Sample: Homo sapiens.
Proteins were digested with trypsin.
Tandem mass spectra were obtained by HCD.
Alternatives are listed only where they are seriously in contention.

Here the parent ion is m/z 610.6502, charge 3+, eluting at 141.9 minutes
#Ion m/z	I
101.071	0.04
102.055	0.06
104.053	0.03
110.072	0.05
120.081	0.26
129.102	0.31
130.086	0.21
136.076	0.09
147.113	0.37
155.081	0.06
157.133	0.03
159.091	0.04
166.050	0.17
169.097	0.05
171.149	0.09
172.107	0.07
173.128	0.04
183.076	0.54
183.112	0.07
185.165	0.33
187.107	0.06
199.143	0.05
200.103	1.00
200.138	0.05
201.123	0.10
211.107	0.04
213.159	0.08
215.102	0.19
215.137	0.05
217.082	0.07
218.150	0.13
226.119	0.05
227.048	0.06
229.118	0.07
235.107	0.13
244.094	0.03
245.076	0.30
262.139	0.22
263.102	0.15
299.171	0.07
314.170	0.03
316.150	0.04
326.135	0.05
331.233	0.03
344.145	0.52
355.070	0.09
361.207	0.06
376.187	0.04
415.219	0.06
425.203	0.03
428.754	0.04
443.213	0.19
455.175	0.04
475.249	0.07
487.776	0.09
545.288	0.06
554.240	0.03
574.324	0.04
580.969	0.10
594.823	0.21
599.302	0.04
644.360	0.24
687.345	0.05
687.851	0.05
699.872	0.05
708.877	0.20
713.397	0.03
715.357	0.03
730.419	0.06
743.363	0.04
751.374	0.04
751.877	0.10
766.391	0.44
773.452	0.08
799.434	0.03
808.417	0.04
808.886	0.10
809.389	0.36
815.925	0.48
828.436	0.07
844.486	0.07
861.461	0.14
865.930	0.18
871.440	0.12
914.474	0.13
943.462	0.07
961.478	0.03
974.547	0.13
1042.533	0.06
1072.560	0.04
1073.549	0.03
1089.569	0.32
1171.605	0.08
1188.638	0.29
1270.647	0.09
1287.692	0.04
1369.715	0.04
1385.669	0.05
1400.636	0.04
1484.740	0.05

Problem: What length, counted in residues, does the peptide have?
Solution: It contains 16 residues.

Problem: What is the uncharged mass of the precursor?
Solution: With 1.00728 as the proton mass, (m/z − 1.00728) × 3 = 1828.929 Da.

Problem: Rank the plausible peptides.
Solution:
  AQVDEVVDIMRVNVDK (0.99)

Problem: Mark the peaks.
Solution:
ion	m/z
Q immonium	101.07
E immonium	102.06
M immonium	104.05
y1-18	129.10
y1-17	130.09
y1	147.11
internal VV-28	171.15
a2	172.11
b2-17	183.08
internal VD-28	187.11
internal VV	199.14
b2	200.10
internal EV-28	201.12
internal EV-18	211.11
internal VD	215.10
internal DE-28	217.08
internal EV	229.12
internal DE	245.08
y2	262.14
b3	299.17
internal VVD	314.17
internal VDE-18	326.14
internal VDE	344.15
y3	361.21
internal VDEV	443.21
y4	475.25
y8^2+	487.78
y9^2+	545.29
y5	574.32
y10^2+	594.82
y11^2+	644.36
y12-18^2+	699.87
y12^2+	708.88
y6-17	713.40
y6	730.42
y13^2+	766.39
y14^2+	815.93
y7	861.46
y15-17^2+	871.44
y8	974.55
y9	1089.57
y10-17	1171.61
y10	1188.64

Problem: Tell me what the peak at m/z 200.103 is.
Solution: The peak at m/z 200.103 is the ion b2, which here means the first 2 residues (AQ), charge 1+.